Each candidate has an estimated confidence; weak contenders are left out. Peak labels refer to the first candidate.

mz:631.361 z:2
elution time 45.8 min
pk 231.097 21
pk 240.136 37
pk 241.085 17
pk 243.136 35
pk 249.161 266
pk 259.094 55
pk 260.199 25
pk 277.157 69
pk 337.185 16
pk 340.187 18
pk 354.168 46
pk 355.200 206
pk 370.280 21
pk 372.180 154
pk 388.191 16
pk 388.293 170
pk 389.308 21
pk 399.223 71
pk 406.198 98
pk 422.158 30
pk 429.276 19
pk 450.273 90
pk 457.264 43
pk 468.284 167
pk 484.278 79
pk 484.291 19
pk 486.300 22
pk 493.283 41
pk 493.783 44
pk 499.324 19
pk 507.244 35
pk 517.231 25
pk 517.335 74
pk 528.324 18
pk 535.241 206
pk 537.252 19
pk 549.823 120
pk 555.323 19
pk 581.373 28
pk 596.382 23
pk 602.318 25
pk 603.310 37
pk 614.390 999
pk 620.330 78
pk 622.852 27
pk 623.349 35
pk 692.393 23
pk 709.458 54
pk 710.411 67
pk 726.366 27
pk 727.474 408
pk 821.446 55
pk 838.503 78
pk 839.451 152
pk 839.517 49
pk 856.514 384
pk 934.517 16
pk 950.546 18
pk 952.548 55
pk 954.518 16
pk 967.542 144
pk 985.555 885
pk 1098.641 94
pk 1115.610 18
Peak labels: {"y2 +LK": 260.199, "y3 +K": 388.293, "y4 +E": 517.335, "y5 +P": 614.390, "y6 +L": 727.474, "y7 +E": 856.514, "y8 +E": 985.555, "y8^2": 493.283, "y9 +L": 1098.641, "y9^2": 549.823, "b2 +YL": 277.157, "b3 +E": 406.198, "b4 +E": 535.241, "b9": 1115.610, "y3-18": 370.280, "y4-18": 499.324, "y5-18": 596.382, "y6-18": 709.458, "y7-18": 838.503, "y8-18": 967.542, "y8-18^2": 484.278, "b3-18": 388.191, "b4-18": 517.231, "a2": 249.161, "a4": 507.244, "p-17^2": 622.852, "internal-EE-28": 231.097, "internal-EE-18": 241.085, "internal-LE": 243.136, "internal-EE": 259.094, "internal-PEK-18": 337.185, "internal-ELP": 340.187, "internal-LEE-18": 354.168, "internal-PEK": 355.200, "internal-LEE": 372.180, "internal-LPEK": 468.284, "y8^2 M+1": 493.783, "p-17^2 M+1": 623.349}
Candidates:
* YLEELPEKLK [0.99]
PTMs: none
Cleavages seen: 9 of 9
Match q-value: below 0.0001
Precursor neutral mass: 1260.707 Da
Order not fixed by the main ion series: none

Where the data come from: The sample under study is from Homo sapiens. Recorded for this sample: material: cerebral cortex; clinical group: Alzheimer disease; extract: sarkosyl-insoluble fraction. Peptides were generated by digestion with trypsin. Run on timsTOF Pro.